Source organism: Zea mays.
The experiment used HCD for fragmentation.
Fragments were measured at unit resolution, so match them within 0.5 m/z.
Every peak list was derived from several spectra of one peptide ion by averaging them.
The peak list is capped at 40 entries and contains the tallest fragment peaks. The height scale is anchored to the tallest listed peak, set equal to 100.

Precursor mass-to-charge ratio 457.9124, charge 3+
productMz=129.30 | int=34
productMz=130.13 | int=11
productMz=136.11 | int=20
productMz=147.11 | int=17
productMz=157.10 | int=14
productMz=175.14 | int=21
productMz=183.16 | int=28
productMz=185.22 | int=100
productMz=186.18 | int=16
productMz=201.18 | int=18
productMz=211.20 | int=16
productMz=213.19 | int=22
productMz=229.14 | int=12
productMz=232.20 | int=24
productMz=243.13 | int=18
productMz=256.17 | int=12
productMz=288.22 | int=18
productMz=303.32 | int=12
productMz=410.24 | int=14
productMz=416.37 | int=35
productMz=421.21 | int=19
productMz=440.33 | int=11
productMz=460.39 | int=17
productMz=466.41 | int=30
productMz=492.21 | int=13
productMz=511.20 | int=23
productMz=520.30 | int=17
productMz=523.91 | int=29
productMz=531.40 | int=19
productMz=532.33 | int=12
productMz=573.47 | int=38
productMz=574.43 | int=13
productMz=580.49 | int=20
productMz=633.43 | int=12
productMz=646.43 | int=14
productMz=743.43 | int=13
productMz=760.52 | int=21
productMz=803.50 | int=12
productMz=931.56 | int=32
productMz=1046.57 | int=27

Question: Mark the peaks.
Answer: 147.11 y_1; 303.32 y_2; 416.37 y_3; 531.40 y_4; 646.43 y_5; 760.52 y_6; 931.56 y_8; 466.41 y_8++; 1046.57 y_9; 523.91 y_9++; 580.49 y_10++; 213.19 b_2; 421.21 b_8++; 129.30 y_1-H2O; 743.43 y_6-NH3; 185.22 a_2

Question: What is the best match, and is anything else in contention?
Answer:
1) LVLDGNNDDLRK: 99%

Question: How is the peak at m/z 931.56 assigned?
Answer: What appears at m/z 931.56 is y_8, namely the last 8 residues (GNNDDLRK), charge 1+.

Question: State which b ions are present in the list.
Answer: b2 and b8.

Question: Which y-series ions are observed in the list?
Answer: y1, y2, y3, y4, y5, y6, y8, y9 and y10.